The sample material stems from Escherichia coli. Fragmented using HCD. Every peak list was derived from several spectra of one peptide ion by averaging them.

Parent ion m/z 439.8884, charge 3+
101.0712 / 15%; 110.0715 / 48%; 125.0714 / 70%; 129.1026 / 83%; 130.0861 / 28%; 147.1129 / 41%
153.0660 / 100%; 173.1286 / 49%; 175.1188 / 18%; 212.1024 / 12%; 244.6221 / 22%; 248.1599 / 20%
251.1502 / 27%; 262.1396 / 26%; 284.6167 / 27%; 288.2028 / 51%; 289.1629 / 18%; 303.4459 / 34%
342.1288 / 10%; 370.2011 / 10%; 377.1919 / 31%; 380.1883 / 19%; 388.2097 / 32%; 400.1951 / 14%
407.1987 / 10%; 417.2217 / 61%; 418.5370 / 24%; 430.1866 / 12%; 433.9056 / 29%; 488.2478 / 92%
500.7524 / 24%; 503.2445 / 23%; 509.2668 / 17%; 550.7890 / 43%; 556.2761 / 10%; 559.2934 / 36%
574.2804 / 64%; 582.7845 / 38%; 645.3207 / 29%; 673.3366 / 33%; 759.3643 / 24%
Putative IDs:
#1 KSATDAANAAQNR (prob. 0.99)
Matched intensity: 35%; Taxon: Escherichia coli
Ions assigned: y1 (175.1188) | y2 (289.1629) | y3 (417.2217) | y4 (488.2478) | y5 (559.2934) | y6 (673.3366) | b5 (503.2445) | b6 (574.2804) | b7 (645.3207) | b8 (759.3643) | b8^2 (380.1883) | y3-NH3 (400.1951) | b4-H2O (370.2011) | b6-H2O (556.2761) | b9-NH3^2 (407.1987) | Q immonium (101.0712)